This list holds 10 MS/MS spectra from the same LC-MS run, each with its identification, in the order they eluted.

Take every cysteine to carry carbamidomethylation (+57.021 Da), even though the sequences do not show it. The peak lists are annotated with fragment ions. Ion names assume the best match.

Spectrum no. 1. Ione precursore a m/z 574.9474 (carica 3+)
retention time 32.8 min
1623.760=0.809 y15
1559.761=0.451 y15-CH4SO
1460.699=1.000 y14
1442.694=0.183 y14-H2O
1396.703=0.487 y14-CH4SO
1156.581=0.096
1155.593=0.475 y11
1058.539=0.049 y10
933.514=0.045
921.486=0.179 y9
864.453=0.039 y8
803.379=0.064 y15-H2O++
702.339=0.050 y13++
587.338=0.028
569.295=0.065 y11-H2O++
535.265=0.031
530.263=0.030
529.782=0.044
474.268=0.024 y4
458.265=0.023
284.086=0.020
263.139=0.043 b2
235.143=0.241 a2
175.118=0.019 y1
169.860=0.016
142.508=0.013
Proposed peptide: VYGTM[+15.9949]PHGGYGLGLER (0.99)
Molecular formula: C76H115N21O23S
Bond coverage: 9 of 15

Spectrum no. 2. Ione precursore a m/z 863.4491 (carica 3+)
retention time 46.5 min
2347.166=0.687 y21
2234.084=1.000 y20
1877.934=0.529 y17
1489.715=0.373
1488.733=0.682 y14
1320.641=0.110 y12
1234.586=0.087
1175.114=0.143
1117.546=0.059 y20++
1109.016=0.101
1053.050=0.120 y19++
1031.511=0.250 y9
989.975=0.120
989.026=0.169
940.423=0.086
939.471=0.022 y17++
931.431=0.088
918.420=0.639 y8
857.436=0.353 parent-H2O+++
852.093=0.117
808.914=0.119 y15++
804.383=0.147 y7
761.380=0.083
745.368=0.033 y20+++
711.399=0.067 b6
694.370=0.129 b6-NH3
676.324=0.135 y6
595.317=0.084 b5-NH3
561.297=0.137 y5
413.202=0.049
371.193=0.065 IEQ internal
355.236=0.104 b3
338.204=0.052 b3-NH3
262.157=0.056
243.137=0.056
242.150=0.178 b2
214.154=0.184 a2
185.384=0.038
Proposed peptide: QLIEQVFNKPASTTLNQDEAVSR (0.99)
Molecular formula: C111H182N32O39
Bond coverage: 12 of 22

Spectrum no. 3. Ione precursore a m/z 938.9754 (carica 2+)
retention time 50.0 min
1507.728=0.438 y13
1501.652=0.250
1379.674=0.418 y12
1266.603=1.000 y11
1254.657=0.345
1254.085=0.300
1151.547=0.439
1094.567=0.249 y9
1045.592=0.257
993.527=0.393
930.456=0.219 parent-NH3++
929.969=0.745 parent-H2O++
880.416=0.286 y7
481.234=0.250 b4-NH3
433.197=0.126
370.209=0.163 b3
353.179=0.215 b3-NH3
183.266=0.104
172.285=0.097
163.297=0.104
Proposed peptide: QLQQIDGTLSTIEM[+15.9949]QR (0.90)
Molecular formula: C77H133N23O29S
Bond coverage: 5 of 15

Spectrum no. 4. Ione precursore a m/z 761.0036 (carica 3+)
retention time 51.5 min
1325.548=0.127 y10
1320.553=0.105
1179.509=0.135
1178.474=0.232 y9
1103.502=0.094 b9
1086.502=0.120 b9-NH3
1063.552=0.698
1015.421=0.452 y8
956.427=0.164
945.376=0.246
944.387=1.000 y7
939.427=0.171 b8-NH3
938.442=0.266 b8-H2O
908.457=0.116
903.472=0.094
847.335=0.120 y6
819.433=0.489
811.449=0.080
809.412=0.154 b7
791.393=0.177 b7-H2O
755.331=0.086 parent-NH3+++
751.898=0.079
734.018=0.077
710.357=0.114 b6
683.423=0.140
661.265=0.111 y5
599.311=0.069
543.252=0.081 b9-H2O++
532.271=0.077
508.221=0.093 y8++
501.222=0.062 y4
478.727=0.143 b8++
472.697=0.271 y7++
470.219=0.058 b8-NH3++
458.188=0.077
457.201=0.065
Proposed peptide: QHETTLVM[+15.9949]FYAPWCGHCK (0.99)
Molecular formula: C101H145N27O28S3
Bond coverage: 9 of 17

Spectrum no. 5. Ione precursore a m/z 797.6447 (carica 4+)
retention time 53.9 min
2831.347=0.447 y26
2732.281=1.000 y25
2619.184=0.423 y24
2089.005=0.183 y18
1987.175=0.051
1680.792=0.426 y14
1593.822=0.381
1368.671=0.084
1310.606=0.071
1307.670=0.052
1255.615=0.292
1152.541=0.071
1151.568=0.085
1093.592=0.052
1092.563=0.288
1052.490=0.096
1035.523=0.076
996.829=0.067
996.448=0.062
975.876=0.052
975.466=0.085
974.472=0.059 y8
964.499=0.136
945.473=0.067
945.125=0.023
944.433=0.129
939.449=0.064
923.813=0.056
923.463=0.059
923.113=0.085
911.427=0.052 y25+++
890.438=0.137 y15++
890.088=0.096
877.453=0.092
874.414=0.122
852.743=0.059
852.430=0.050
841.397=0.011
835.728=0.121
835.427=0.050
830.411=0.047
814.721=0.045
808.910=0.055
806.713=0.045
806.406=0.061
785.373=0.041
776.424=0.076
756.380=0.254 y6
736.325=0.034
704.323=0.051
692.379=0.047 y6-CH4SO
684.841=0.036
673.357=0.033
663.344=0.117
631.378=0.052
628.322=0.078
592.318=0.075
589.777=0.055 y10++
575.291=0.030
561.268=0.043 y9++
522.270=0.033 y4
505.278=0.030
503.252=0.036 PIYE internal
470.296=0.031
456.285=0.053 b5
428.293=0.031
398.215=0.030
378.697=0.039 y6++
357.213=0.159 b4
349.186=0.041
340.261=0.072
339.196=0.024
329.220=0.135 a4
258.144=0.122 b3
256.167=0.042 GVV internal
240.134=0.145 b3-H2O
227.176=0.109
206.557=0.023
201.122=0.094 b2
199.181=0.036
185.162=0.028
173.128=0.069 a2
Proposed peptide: VTGVVLDSGDGVTHAVPIYEGFAM[+15.9949]PHSIM[+15.9949]R (0.90)
Molecular formula: C140H219N37O44S2
Bond coverage: 13 of 29

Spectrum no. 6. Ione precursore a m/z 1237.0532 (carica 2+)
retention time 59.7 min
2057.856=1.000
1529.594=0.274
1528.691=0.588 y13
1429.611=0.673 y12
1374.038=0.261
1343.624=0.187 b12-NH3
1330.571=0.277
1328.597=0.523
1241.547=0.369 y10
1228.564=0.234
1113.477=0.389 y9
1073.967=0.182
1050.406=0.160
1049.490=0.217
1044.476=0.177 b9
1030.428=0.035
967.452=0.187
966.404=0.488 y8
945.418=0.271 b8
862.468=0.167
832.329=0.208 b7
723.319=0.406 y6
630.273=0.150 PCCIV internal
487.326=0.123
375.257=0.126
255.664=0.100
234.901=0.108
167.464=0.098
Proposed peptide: LVDSPCCIVTSQFGWSANM[+15.9949]ER (0.90)
Molecular formula: C104H161N29O35S3
Bond coverage: 7 of 20

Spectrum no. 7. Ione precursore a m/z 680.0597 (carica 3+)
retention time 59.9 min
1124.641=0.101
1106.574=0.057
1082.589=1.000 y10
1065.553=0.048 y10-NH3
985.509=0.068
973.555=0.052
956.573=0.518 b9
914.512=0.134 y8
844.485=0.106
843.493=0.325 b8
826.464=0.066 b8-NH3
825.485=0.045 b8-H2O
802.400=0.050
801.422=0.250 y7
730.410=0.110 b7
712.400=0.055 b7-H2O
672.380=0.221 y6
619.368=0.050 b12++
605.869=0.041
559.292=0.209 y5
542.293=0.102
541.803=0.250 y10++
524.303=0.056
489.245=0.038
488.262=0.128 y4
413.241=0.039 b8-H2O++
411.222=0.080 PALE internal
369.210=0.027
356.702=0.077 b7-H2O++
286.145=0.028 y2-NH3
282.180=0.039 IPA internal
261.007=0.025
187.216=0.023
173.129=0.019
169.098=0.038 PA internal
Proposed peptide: KISSVQSIIPALELANAQR (0.90)
Molecular formula: C89H156N26O28
Bond coverage: 8 of 18

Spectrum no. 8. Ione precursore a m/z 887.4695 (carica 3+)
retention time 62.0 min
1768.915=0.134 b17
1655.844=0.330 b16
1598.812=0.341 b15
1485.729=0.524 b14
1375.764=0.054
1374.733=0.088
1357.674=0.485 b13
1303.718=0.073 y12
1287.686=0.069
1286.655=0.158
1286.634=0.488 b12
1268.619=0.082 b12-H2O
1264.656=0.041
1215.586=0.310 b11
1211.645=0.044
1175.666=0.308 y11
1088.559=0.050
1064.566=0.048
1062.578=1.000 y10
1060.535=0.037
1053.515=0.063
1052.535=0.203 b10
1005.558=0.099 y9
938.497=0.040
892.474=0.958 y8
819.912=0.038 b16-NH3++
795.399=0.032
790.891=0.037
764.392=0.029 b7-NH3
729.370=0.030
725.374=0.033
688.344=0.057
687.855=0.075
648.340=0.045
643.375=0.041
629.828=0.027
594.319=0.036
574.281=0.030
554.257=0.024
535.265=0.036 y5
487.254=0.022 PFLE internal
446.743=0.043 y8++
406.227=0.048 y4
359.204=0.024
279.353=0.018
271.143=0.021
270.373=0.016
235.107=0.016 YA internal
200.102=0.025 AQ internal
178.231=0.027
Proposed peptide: KVVDHTTAAEYAAQLGIPFLETSAK (0.90)
Molecular formula: C120H190N30O38
Bond coverage: 10 of 24

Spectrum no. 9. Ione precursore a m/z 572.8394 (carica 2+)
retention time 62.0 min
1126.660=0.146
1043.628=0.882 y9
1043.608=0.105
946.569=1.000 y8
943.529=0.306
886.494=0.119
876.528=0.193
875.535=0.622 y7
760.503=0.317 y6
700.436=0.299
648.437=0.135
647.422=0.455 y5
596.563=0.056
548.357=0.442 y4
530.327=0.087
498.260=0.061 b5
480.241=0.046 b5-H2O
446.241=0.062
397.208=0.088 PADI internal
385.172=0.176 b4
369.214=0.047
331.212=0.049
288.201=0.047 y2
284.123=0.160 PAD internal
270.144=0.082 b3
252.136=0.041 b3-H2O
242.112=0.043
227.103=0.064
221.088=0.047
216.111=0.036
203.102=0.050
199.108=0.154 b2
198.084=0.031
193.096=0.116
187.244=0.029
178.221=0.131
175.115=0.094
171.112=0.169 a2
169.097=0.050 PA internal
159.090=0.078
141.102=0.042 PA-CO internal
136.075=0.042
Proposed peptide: TPADIVFIIR (0.99)
Molecular formula: C54H89N13O14
Bond coverage: 7 of 9

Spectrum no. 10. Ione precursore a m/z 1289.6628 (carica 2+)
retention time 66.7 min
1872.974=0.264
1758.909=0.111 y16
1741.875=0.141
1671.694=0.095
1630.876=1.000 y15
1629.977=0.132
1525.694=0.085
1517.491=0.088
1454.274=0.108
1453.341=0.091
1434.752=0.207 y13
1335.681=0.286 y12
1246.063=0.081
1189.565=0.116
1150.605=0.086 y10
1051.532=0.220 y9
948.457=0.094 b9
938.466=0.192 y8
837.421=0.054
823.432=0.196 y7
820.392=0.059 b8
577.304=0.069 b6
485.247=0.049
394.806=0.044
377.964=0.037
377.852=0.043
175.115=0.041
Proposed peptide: ASAYALQDQPVVNAVIDGTDIVYR (0.90)
Molecular formula: C114H180N30O38
Bond coverage: 9 of 23

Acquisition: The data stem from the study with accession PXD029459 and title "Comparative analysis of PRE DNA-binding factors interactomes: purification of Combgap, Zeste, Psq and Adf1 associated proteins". The sample was taken from Drosophila melanogaster. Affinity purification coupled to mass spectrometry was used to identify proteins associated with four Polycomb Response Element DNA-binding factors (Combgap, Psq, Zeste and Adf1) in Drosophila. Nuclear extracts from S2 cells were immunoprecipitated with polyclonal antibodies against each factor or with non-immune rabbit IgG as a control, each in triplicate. Sample conditions: strain: S2 cells; material: nuclear extract; extract: immunoprecipitation eluate. Digestion enzyme: trypsin. What were the spectra measured on? Orbitrap Fusion Lumos.